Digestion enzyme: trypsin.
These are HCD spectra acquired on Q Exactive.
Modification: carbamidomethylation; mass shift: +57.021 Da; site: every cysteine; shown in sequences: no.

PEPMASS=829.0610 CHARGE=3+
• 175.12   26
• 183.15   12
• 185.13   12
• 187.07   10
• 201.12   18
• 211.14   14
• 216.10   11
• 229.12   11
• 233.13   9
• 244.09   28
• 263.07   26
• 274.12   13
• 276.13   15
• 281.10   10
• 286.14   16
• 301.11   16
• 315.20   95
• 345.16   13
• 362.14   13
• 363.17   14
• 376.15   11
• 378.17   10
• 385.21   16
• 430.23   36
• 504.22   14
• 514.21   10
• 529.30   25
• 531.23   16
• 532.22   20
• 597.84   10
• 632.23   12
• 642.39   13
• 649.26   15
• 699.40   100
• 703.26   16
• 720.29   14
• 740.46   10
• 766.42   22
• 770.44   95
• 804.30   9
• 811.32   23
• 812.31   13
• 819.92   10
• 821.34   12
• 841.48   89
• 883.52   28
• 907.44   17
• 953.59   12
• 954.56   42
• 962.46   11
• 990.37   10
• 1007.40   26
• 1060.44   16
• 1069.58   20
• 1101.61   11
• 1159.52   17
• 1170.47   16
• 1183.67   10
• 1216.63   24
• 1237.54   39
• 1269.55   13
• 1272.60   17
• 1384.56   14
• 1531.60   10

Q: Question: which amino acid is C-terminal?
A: It is lysine (K).

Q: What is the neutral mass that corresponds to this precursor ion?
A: Subtract 1.00728 from the m/z and multiply the result by 3: 2484.161 Da.

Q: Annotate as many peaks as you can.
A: 315.20 y(3) | 430.23 y(4) | 529.30 y(5) | 642.39 y(6) | 699.40 y(7) | 770.44 y(8) | 841.48 y(9) | 954.56 y(10) | 1101.61 y(11) | 1216.63 y(12) | 244.09 b(2) | 301.11 b(3) | 649.26 b(6) | 720.29 b(7) | 821.34 b(8) | 1007.40 b(10) | 1170.47 b(11) | 1269.55 b(12) | 1384.56 b(13) | 1531.60 b(14) | 201.12 y(2)-NH3 | 632.23 b(6)-NH3 | 703.26 b(7)-NH3 | 990.37 b(10)-NH3 | 216.10 a(2) | 185.13 internal LA | 187.07 internal EG | 263.07 internal DM[+15.9949] | 362.14 internal VDM[+15.9949] | 376.15 internal DM[+15.9949]L | 378.17 internal YVD | 385.21 internal GIVD

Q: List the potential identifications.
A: {"NEGYNAATGEYVDM[+15.9949]LAAGIVDPAK": "almost certain"}

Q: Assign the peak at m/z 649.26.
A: The peak at m/z 649.26 is b(6): the first 6 residues (NEGYNA), charge 1+.